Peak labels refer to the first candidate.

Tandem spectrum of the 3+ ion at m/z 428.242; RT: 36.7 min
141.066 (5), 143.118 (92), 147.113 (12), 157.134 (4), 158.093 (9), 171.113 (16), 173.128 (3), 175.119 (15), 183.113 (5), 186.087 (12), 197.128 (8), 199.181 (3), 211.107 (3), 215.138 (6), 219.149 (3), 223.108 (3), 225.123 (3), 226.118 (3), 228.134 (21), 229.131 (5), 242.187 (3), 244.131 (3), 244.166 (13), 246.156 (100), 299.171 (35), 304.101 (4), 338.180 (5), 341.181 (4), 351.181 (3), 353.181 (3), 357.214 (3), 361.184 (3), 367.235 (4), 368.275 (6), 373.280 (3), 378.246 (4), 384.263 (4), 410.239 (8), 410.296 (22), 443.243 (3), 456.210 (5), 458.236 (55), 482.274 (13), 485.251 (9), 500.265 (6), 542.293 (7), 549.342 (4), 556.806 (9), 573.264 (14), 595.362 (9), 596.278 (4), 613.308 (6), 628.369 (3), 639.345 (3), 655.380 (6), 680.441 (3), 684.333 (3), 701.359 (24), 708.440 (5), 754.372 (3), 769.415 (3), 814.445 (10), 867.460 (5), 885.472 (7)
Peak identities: 246.156 -> y2+, 143.118 -> a2+, 458.236 -> y4+, 299.171 -> int INA, 701.359 -> y6+, 228.134 -> int IN, 171.113 -> b2+, 175.119 -> y1+, 573.264 -> y5+, 186.087 -> int NA, 814.445 -> y7+, 158.093 -> y1-NH3+, 556.806 -> y10++, 885.472 -> y8+, 500.265 -> y9++, 229.131 -> y2-NH3+, 456.210 -> int KDPD, 341.181 -> int KDP, 361.184 -> y3+, 244.131 -> int KD, 242.187 -> int IK, 443.243 -> y8++, 357.214 -> int IKD, 684.333 -> y6-NH3+, 351.181 -> y6++
Top hit: GIINAIKDPDAR
Probability: 0.99
Close rivals: nothing close
Modifications: none | Elemental formula: C55H95N17O18 | Calculated mass: 1281.7041 Da | Share of listed intensity explained: 68% | Backbone bonds with an ion: 10 of 11 | Organism: Bos taurus | Order not shown by the fragments: G1-I2

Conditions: Material from Bos taurus was analysed. The sample: material: anterior pituitary; treatment: high plane of nutrition; time: 21 weeks of age. The digestion used trypsin. The fragmentation method was HCD, and the measurements were made on Q Exactive HF.